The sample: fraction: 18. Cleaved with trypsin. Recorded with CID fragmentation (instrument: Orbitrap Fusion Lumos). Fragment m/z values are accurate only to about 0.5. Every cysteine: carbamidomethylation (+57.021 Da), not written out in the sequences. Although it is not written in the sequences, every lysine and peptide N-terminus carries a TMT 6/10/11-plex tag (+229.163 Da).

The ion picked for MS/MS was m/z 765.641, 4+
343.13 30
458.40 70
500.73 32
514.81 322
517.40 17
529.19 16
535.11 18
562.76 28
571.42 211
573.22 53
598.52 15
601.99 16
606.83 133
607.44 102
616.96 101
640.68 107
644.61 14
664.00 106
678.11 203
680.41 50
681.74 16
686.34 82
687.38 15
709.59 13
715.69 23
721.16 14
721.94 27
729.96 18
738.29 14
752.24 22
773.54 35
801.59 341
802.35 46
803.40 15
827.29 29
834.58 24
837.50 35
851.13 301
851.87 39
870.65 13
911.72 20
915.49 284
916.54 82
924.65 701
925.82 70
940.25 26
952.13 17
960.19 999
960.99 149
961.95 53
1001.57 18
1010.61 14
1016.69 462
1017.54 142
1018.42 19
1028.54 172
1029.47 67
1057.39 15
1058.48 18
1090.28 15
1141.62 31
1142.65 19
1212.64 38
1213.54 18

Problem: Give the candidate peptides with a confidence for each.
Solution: DEVLDNLLAFVCDIRPEIHENYR
ID confidence: very high, 99%
Close rivals: none

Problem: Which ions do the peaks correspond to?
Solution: 514.81 = b7++ | 571.42 = b8++ | 573.22 = b3 | 606.83 = b9++ | 607.44 = y9++ | 616.96 = y14+++ | 640.68 = y15+++ | 664.00 = y10++ | 678.11 = y16+++ | 686.34 = b4 | 687.38 = b4 iso1 | 801.59 = y12++ or b5 | 851.13 = y13++ | 915.49 = b6 | 916.54 = b6 iso1 | 924.65 = y14++ | 960.19 = y15++ or y7 | 1016.69 = y16++ | 1028.54 = b7 | 1029.47 = b7 iso1 | 1141.62 = b8 | 1142.65 = b8 iso1 | 1212.64 = b9

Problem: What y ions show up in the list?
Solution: y9, y10, y13, y14, y15 and y16.

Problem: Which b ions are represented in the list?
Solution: b3, b4, b6, b7, b8 and b9.